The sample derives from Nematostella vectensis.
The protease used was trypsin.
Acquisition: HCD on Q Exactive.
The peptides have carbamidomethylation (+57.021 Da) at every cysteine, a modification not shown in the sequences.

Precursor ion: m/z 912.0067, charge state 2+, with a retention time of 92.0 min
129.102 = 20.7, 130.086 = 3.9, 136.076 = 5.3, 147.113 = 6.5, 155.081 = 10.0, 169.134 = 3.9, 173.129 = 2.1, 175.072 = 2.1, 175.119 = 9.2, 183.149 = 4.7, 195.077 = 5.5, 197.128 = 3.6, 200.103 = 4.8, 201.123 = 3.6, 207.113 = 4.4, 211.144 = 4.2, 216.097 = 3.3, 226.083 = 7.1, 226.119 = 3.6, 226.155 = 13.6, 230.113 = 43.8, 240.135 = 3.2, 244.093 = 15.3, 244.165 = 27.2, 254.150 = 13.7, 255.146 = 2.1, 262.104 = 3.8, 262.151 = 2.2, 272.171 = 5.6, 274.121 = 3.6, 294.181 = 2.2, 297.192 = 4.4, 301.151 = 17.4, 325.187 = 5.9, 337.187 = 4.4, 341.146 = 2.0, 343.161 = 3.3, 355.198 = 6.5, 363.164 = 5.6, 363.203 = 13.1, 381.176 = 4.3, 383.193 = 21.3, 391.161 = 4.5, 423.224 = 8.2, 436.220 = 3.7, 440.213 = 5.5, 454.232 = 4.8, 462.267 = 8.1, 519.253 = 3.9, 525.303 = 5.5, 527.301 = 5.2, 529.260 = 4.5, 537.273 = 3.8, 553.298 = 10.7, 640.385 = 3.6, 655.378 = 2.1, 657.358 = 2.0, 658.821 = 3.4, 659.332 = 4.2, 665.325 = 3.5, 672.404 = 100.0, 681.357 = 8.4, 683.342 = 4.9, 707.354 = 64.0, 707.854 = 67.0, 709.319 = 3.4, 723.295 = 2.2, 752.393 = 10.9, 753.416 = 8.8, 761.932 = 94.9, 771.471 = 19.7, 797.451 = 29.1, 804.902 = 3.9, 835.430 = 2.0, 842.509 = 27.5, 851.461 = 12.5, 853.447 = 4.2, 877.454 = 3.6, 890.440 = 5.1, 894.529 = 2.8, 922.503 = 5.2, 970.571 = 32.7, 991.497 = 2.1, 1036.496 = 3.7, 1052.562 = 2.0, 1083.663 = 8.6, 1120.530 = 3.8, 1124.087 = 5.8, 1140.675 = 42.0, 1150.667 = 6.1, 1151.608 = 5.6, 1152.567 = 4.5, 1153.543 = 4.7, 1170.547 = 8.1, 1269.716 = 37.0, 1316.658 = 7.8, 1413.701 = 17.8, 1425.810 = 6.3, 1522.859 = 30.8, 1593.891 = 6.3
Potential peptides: {"TQAPGVEGLQAVPIVTSR": "99%"}
Elemental formula: C79H135N23O26; Theoretical neutral mass: 1821.9949 Da; Matched intensity: 58%; Bonds covered: 13 of 17; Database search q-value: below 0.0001; Source protein: Ig-like domain-containing protein (NEMVEDRAFT_v1g4493, A7TCD9); Residues: 28-45; Order not fixed by the main ion series: T1-Q2, G5-V6, G8-L9, P13-I14
Fragment annotation: 155.081 is PG internal; 169.134 is VP-CO internal; 173.129 is VT-CO internal; 175.119 is y1; 183.149 is PI-CO internal; 197.128 is VP internal; 200.103 is QA internal; 201.123 is VT internal; 211.144 is PI internal; 226.119 is APG internal; 230.113 is b2; 254.150 is PGV internal; 262.151 is y2; 301.151 is b3; 325.187 is APGV internal; 343.161 is GVEG internal; 363.203 is y3; 381.176 is b4-NH3; 383.193 is PGVE internal; 440.213 is PGVEG internal; 462.267 is y4; 537.273 is b6-NH3; 553.298 is PGVEGL internal; 655.378 is y6-NH3; 665.325 is b7-H2O; 672.404 is y6; 683.342 is b7; 753.416 is y15-NH3 2+; 761.932 is y15 2+; 771.471 is y7; 797.451 is y16 2+; 835.430 is b9-H2O; 842.509 is y8; 853.447 is b9; 970.571 is y9; 1140.675 is y11; 1151.608 is b12; 1269.716 is y12; 1425.810 is y14; 1522.859 is y15; 1593.891 is y16